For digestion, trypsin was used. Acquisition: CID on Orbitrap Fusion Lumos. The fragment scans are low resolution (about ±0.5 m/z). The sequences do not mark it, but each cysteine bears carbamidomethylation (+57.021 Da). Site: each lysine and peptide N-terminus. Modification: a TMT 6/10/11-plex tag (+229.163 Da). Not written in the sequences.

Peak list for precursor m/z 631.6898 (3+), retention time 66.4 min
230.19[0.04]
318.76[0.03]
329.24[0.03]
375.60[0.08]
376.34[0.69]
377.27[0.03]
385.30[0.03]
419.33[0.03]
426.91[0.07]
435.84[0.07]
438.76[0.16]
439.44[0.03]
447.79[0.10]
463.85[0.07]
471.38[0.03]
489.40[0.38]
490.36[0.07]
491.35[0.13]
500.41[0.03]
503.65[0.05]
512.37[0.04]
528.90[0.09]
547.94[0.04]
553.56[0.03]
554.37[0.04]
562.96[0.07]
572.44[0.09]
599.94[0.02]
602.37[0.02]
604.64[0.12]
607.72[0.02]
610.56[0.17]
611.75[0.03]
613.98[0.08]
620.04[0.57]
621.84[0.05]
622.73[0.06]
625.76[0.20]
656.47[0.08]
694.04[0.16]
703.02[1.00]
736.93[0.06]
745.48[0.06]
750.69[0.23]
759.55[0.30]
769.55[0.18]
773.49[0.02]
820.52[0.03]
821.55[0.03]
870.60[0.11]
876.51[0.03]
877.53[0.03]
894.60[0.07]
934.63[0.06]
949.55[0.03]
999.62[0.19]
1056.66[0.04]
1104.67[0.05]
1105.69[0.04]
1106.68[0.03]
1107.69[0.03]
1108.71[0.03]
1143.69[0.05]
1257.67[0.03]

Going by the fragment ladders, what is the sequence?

Converting the precursor at m/z 631.6898 (3+) to neutral mass gives 1892.048 Da.

y ladder from the C-terminus, baseline water + proton = 19.018:
y1 376.34: +357.32 = K(+229.16)
y2 489.40: +113.06 = L/I
y ion 894.60: +405.20 = a stretch of undetermined residues
The last y ion falls 998.45 short of MH+, which corresponds to a stretch of undetermined residues

The b series goes from the N-terminus, and its starting value is a proton (1.007):
b ion 656.47: +655.46 = a stretch of undetermined residues
b ion 769.55: +113.08 = L/I
b ion 870.60: +101.05 = T
b ion 999.62: +129.02 = E
b ion 1056.66: +57.04 = G
b ion 1143.69: +87.03 = S
b ion 1257.67: +113.98 = N
From the last b ion up to MH+ less water: 617.37 = a stretch of undetermined residues

Joining the ladders at b 1257.67 and y 489.40: 146.99 = possibly F, or M(+15.99)

Result: [gap 655.46]LTEGSN[gap 146.99]LK, incomplete where a mass is shown. L is written for L/I.

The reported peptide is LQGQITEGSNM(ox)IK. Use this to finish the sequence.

Gap 655.46 -> (tmt)-LQGQ (655.386)
Gap 146.99 -> M(ox) (147.035)
Whole peptide: calculated 1892.044 Da, measured 1892.048.

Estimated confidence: 0.99
Ion assignments:
mz,ion
318.76,y(3)^2
376.34,y(1)
377.27,y(1) isotope
419.33,y(5)^2
426.91,b(6)-18^2
435.84,b(6)^2
438.76,y(6)-18^2
447.79,y(6)^2
489.40,y(2)
490.36,y(2) isotope
491.35,b(7)-18^2
512.37,y(7)^2
528.90,b(8)^2
562.96,y(8)^2
572.44,b(9)^2
610.56,y(9)-18^2
625.76,parent-18^3
656.47,b(4)
694.04,b(11)-18^2
703.02,b(11)^2
750.69,b(12)-18^2 or y(4)
759.55,b(12)^2
769.55,b(5)
820.52,y(5)-17
870.60,b(6)
876.51,y(6)-18
877.53,y(6)-17
894.60,y(6)
999.62,b(7)
1056.66,b(8)
1143.69,b(9)
1257.67,b(10)